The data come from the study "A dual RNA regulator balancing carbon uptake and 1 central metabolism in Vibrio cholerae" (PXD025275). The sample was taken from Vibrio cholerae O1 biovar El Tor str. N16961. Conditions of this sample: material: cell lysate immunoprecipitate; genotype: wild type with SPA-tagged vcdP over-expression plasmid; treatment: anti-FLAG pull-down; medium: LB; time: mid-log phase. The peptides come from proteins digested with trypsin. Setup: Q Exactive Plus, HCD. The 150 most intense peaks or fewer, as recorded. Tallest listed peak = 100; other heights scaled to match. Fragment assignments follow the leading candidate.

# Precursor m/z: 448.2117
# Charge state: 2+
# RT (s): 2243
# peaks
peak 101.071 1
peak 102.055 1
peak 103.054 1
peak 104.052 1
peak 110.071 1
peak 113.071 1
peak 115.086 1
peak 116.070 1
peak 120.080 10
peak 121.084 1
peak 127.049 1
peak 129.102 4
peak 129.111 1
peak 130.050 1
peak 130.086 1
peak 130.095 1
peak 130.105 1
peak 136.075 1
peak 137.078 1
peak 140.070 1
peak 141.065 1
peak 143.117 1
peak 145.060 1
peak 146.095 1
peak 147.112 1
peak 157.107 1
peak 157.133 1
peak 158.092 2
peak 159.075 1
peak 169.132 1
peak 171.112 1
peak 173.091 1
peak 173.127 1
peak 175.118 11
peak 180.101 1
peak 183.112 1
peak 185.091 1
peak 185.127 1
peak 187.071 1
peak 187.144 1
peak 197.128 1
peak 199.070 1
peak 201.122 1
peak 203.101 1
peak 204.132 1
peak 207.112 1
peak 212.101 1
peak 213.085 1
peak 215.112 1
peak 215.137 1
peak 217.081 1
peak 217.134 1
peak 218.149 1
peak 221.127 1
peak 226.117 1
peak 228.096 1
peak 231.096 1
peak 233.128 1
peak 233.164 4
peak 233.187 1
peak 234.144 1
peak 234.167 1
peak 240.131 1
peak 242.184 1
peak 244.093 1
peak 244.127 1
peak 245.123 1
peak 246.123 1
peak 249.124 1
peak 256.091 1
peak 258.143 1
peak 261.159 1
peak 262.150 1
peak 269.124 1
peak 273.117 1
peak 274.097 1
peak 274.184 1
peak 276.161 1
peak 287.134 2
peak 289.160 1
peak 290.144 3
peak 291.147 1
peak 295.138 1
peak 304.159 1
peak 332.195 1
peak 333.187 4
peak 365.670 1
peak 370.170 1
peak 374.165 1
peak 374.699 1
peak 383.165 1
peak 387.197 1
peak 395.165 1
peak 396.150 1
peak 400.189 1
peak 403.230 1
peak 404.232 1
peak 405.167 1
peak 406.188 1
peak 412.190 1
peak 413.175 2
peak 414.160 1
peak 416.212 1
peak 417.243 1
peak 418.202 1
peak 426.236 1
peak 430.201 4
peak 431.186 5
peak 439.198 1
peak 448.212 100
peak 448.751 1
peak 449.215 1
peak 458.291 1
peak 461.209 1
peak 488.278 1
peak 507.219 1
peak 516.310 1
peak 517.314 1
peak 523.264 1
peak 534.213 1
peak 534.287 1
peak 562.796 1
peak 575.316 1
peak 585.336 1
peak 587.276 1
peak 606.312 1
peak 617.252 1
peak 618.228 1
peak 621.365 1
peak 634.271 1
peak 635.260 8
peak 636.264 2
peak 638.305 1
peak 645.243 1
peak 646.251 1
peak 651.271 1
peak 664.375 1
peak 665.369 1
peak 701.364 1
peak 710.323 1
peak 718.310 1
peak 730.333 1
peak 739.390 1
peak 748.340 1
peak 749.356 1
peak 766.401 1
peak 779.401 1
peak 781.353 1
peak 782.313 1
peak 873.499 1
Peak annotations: 175.118 y1 +R, 290.144 y2 +D, 405.167 y3 +N[Deamidated], 534.213 y4 +E, 635.260 y5 +T, 748.340 y6 +L, 261.159 b2 +FL, 157.107 y1-H2O, 158.092 y1-NH3, 273.117 y2-NH3, 617.252 y5-H2O, 618.228 y5-NH3, 730.333 y6-H2O, 365.670 y6-H2O(2+), 233.164 a2, 448.212 precursor(2+), 187.144 int(LT-CO), 197.128 int(LT-H2O), 203.101 int(TE-CO), 213.085 int(TE-H2O), 215.137 int(LT), 231.096 int(TE), 102.055 imm E, 120.080 imm F, 129.111 imm R, 121.084 imm F+i, 234.167 a2+i, 291.147 y2+i, 636.264 y5+i
Possible sequences:
#1 FLTEN[Deamidated]DR (99%)
Bonds covered: 6 of 6 | Species: Vibrio cholerae | Order taken from the database: none